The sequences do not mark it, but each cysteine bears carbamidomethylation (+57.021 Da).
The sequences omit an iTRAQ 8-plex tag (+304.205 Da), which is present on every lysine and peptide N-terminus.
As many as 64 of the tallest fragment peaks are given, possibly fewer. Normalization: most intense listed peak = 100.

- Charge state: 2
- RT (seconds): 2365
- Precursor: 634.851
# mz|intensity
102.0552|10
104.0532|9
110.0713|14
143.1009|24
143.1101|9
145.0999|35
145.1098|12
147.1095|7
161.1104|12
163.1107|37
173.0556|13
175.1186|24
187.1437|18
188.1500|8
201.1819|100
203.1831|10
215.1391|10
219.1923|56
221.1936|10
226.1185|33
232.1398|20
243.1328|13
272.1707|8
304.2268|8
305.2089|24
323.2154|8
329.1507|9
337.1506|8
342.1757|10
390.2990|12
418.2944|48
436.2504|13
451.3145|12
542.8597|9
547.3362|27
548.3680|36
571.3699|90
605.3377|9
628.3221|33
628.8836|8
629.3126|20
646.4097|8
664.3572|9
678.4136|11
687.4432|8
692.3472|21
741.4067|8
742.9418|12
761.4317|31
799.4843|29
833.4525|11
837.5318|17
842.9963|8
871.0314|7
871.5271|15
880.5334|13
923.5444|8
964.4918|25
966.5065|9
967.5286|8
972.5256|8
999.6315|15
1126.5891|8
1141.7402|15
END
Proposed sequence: not identified
Precursor neutral mass: 1267.687 Da

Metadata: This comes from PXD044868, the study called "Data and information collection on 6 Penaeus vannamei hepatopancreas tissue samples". The material is from Penaeus vannamei. Sample conditions: material: hepatopancreas; treatment: white spot syndrome virus infection; time: 12 h post infection. The proteins were cleaved with trypsin. Measured on Q Exactive HF.